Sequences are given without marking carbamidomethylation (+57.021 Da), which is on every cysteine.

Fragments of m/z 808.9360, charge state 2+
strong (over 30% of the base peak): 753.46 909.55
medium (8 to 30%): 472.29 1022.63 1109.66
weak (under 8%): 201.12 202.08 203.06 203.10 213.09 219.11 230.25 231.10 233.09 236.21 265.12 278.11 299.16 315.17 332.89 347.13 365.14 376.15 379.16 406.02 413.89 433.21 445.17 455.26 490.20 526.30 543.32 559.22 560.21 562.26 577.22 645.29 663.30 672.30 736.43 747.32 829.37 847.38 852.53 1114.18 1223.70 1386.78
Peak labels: y4 472.29, y5 543.32, y7 753.46, y8 852.53, y9 909.55, y10 1022.63, y11 1109.66, y12 1223.70, y13 1386.78, b2 231.10, y4-17 455.26, y5-17 526.30, y7-17 736.43, b2-18 213.09, b3-18 376.15, b4-18 490.20, b5-18 577.22, b7-18 747.32, b8-17 847.38, a2 203.10, internal SL 201.12, internal NS 202.08, internal TY 265.12, internal YN 278.11, internal NSL 315.17, internal YNS-18 347.13, internal YNS 365.14, internal TYN 379.16
Best match: ETYNSLGVPIAPTVR
How sure: 99%
Chemical formula: C72H117N19O23 | Theoretical neutral mass: 1615.8570 Da | Error: +0.3 ppm | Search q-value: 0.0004 | Observed mass: 1615.857 Da

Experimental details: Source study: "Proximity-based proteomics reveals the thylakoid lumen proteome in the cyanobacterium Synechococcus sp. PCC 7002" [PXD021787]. The study's record names Synechococcus sp. and Picosynechococcus sp. PCC 7002. APEX2 proximity labelling was used to map the thylakoid lumen proteome of the cyanobacterium Synechococcus sp. PCC 7002. Biotinylated proteins from cells expressing lumen-targeted PsbU-APEX2 were compared with those from cells expressing cytoplasmic GFP-APEX2 (two independent samples each) by label-free proteomics. Conditions of this sample: strain: PCC 7002; material: cells; medium: A+ medium, 37 °C, continuous light; treatment: biotin-phenol 2.5 mM 30 min then H2O2 10 mM 1 min (APEX2 labelling); extract: streptavidin enrichment of biotinylated proteins, on-bead trypsin digest. Proteins were cut into peptides with trypsin. Instrument | Q Exactive HF-X. Fragments with a clear isotope pattern were recalculated as singly charged ions.